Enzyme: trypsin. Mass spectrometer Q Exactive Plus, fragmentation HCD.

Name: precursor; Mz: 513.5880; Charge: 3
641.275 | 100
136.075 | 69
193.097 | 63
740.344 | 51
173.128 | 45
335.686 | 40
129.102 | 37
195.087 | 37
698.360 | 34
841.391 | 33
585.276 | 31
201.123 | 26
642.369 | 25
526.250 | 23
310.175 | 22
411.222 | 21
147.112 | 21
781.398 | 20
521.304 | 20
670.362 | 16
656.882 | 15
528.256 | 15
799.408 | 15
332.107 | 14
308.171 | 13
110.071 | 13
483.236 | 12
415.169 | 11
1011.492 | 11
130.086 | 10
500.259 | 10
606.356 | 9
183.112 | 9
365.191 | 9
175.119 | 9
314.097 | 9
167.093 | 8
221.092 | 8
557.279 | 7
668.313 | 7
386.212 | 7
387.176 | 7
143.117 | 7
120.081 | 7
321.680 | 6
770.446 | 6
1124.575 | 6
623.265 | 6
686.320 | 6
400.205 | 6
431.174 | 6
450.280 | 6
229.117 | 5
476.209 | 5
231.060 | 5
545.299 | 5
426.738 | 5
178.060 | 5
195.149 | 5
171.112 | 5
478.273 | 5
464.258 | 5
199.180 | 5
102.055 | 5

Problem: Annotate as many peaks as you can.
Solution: y1 = 147.112; y2 = 310.175; y3 = 411.222; y4 = 526.250; y5 = 641.275; y6 = 740.344; y7 = 841.391; y9 = 1011.492; y10 = 1124.575; b2 = 221.092; b4 = 415.169; b5 = 528.256; b6 = 585.276; b7 = 698.360; b8 = 799.408; b8²⁺ = 400.205; y1-H2O = 129.102; y1-NH3 = 130.086; y5-H2O = 623.265; b8-H2O = 781.398; a2 = 193.097; a4 = 387.176; a5 = 500.259; a6 = 557.279; a7 = 670.362; int IG-CO = 143.117; int GH-CO = 167.093; int IG = 171.112; int TV-CO = 173.128; int TV-H2O = 183.112; int GH = 195.087; int TV = 201.123; int DD = 231.060; int GHI = 308.171; int DDT-H2O = 314.097; int DDT = 332.107; int GHIG = 365.191; int TVDD = 431.174; imm H = 110.071; imm Y = 136.075

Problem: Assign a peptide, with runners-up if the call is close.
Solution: GYGHIGITVDDTYK
Confidence: very high

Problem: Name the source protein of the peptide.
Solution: Lactoylglutathione lyase (Mp_1g15780, A0AAF6AQL1), residues 186 to 199; the same sequence is also encoded elsewhere (other genes: 1).

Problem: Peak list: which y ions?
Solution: y1, y2, y3, y4, y5, y6, y7, y9 and y10.

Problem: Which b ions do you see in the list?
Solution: b2, b4, b5, b6, b7 and b8.

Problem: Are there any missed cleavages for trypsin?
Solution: Count: 0.